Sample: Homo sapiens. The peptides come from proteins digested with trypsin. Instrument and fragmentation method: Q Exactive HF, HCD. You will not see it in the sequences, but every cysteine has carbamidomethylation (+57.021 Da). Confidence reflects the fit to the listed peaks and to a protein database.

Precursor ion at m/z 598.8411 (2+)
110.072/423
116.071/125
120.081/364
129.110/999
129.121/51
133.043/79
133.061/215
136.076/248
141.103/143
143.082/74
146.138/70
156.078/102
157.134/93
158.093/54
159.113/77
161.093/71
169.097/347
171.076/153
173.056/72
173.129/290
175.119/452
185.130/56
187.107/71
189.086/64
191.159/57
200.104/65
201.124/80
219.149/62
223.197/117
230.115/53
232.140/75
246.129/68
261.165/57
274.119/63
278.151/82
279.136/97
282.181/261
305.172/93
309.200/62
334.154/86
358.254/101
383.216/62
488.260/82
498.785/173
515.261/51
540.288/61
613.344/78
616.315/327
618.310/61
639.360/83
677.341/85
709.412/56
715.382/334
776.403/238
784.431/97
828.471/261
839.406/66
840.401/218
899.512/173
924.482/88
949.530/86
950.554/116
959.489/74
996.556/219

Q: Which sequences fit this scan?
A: {"SLPALVQQQGR": 0.99}

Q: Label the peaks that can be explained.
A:
175.119	y1
232.140	y2
488.260	y4
616.315	y5
715.382	y6
828.471	y7
899.512	y8
996.556	y9
498.785	y9²⁺
201.124	b2
709.412	b7
158.093	y1-NH3
173.129	a2
282.181	int LPA

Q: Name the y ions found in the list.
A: y1, y2, y4, y5, y6, y7, y8 and y9.